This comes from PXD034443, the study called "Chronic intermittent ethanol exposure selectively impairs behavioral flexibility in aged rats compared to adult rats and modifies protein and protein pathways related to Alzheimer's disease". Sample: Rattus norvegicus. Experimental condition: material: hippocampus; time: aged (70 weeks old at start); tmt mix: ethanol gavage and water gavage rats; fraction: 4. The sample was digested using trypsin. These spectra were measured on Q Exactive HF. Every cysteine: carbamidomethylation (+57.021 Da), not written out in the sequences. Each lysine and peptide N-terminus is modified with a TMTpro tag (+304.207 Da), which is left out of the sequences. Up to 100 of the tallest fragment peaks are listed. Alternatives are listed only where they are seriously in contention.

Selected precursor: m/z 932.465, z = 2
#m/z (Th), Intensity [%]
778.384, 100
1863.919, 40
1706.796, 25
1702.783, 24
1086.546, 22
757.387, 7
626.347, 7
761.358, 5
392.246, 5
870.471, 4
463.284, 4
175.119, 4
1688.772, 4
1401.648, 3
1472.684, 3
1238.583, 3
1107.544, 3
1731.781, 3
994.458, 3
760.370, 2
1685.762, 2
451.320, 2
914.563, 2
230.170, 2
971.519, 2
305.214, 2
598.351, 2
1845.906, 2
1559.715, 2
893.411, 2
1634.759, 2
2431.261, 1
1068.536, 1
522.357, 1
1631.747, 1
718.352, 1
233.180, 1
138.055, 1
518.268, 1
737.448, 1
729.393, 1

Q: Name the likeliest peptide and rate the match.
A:
1) SAYMLTDPYGSQAR, probability 99%

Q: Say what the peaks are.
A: 175.119 [y(1)] | 305.214 [tag ion] | 392.246 [b(1)] | 463.284 [b(2)] | 518.268 [y(5)] | 598.351 [a(3)] | 626.347 [b(3)] | 729.393 [a(4)] | 757.387 [b(4)] | 760.370 [y(7)-H2O] | 761.358 [y(7)-NH3] | 778.384 [y(7)] | 870.471 [b(5)] | 893.411 [y(8)] | 971.519 [b(6)] | 994.458 [y(9)] | 1068.536 [b(7)-H2O] | 1086.546 [b(7)] | 1107.544 [y(10)] | 1238.583 [y(11)] | 1401.648 [y(12)] | 1472.684 [y(13)] | 1863.919 [precursor]